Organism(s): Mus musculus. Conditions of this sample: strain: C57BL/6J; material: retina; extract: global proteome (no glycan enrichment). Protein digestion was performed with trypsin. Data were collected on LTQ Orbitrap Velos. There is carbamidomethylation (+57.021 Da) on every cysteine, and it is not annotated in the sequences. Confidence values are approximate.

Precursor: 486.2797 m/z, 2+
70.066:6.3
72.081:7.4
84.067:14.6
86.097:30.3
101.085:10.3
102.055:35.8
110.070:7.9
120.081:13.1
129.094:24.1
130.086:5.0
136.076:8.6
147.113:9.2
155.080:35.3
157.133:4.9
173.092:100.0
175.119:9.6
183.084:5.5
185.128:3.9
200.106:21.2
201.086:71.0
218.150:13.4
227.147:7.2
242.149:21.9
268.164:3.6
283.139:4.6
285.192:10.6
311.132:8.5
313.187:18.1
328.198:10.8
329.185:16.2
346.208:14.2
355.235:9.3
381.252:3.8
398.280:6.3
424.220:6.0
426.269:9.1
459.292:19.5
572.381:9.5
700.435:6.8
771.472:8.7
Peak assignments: 86.10 Imm-L/I, 102.06 Imm-E, 130.09 y1-NH3+, 147.11 y1+, 157.13 internal AL-CO, 173.09 a2+, 185.13 internal AL, 201.09 b2+, 218.15 y2+, 242.15 internal LQ, 311.13 b4-H2O+, 313.19 internal LQA, 328.20 y3-H2O+, 329.19 y3-NH3+, 346.21 y3+, 355.24 internal LLQ, 426.27 internal ALLQ, 459.29 y4+, 572.38 y5+, 700.44 y7+, 771.47 y8+
Assignment: AEAGALLQAK (99%)
Modified residues: none
Formula: C42H74N12O14
Error: +0.1 ppm
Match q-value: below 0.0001
Source protein: Phakinin (Bfsp2, Q6NVD9)
Location: 289-298
Species: Mus musculus
Order not fixed by the main ion series: A1-E2, G4-A5